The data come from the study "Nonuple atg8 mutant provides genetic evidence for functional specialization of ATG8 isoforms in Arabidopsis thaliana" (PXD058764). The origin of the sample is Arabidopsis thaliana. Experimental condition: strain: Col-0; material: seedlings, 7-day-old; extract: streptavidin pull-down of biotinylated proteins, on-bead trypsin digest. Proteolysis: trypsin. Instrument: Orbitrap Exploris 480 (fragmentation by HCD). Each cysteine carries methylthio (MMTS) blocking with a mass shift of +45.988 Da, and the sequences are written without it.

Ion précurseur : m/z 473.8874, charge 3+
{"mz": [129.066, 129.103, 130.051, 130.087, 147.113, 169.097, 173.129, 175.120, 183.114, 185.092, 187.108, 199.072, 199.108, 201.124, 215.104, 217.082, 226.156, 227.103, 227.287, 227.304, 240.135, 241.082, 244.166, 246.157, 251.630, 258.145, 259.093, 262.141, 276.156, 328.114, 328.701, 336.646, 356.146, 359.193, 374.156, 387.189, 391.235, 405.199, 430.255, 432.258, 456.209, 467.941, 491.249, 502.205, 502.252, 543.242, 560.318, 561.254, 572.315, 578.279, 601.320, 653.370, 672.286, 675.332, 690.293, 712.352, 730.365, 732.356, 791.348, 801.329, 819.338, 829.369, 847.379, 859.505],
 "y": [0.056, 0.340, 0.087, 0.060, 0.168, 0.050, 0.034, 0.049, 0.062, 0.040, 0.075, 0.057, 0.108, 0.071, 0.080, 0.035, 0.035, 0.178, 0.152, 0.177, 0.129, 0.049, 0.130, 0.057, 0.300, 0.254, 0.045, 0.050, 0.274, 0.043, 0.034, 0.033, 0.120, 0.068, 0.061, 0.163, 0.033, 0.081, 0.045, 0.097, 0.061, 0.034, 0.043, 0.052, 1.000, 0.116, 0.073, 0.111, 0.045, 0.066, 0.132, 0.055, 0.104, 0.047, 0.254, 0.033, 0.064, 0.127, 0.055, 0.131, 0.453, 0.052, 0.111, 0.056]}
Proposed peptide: KETDSEEVPEEK
Confidence in the match: 0.99
Lower-ranked matches: none found
Explained intensity: 69% | Bond coverage: 9 of 11 | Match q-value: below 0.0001 | Observed mass: 1418.640 Da
Ion assignments: 129.103 is y1-18 | 130.087 is y1-17 | 147.113 is y1 | 199.072 is internal-TD-18 | 199.108 is internal-PE-28 | 217.082 is internal-TD | 227.103 is internal-PE | 240.135 is b2-18 | 241.082 is internal-EE-18 | 251.630 is y4(2+) | 258.145 is b2 | 259.093 is internal-EE | 276.156 is y2 | 336.646 is b6-18(2+) | 356.146 is internal-PEE | 359.193 is b3 | 387.189 is y3-18 | 405.199 is y3 | 456.209 is b4-18 | 502.252 is y4 | 543.242 is b5-18 | 561.254 is b5 | 601.320 is y5 | 672.286 is b6-18 | 690.293 is b6 | 712.352 is y6-18 | 730.365 is y6 | 791.348 is a7 | 801.329 is b7-18 | 819.338 is b7